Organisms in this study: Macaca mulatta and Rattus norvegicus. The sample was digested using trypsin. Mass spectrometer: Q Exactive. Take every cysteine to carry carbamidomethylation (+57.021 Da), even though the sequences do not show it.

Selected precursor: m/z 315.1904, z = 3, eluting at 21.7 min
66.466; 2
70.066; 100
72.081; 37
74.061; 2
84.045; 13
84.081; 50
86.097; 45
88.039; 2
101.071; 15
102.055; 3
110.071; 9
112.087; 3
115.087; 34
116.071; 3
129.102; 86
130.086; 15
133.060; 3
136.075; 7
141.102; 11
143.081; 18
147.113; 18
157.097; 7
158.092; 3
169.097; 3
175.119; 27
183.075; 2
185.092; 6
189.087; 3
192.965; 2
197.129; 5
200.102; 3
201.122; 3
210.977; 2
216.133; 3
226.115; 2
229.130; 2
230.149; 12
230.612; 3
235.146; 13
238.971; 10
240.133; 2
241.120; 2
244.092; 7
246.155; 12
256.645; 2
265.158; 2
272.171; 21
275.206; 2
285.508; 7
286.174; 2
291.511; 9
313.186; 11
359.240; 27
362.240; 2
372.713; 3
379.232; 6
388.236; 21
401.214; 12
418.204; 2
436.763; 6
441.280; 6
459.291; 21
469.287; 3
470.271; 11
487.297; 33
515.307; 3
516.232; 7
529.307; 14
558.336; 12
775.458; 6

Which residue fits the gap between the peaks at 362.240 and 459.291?
The residue mass of proline (P) is 97.053, which matches the gap of 97.051.

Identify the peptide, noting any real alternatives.
APSTKPSKK (0.99)

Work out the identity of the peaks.
70.066 (imm(P)), 74.061 (y1²⁺), 84.081 (imm(K-NH3)), 129.102 (y1-H2O), 130.086 (y1-NH3), 141.102 (a2), 147.113 (y1), 169.097 (b2), 230.149 (y4²⁺), 275.206 (y2), 291.511 (y8³⁺), 313.186 (int(KPS)), 362.240 (y3), 379.232 (y7-H2O²⁺), 388.236 (y7²⁺), 436.763 (y8²⁺), 441.280 (y4-H2O), 459.291 (y4), 775.458 (y7)